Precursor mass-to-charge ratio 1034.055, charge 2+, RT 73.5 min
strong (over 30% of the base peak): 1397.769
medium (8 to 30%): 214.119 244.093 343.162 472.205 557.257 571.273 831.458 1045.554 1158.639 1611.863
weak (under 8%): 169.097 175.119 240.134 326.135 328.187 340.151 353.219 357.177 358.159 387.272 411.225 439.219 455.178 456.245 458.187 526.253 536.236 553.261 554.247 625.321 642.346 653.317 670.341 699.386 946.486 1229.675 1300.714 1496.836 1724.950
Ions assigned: y1 at 175.119, y3 at 387.272, y7 at 831.458, y8 at 946.486, y9 at 1045.554, y10 at 1158.639, y11 at 1229.675, y12 at 1300.714, y13 at 1397.769, y13++ at 699.386, y14 at 1496.836, y15 at 1611.863, y16 at 1724.950, b2 at 214.119, b3 at 343.162, b4 at 456.245, b5 at 571.273, b6 at 670.341, y12-NH3++ at 642.346, b3-NH3 at 326.135, b4-NH3 at 439.219, b5-H2O at 553.261, b5-NH3 at 554.247, b6-NH3 at 653.317, internal PA at 169.097, internal PAA at 240.134, internal NE at 244.093, internal IDV at 328.187, internal EID-H2O at 340.151, internal PAAI at 353.219, internal NEI at 357.177, internal EID at 358.159, internal NEID at 472.205
Leading candidate: VNEIDVPAAIVDSEIDVLR, 99%
Elemental formula: C90H151N23O32 | Calculated monoisotopic mass: 2066.0895 Da | Intensity explained: 91% | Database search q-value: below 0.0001 | Protein: Trigger factor (tig, Q7N0L2) | Protein positions: 297-315 | Organism: Photorhabdus laumondii | Residues the ladder does not order: V1-N2, S13-D16, V17-L18

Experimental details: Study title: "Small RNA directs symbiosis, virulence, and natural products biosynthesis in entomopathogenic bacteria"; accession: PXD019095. The sample was obtained from Photorhabdus laumondii. The digest was prepared with trypsin. Which instrument? Q Exactive.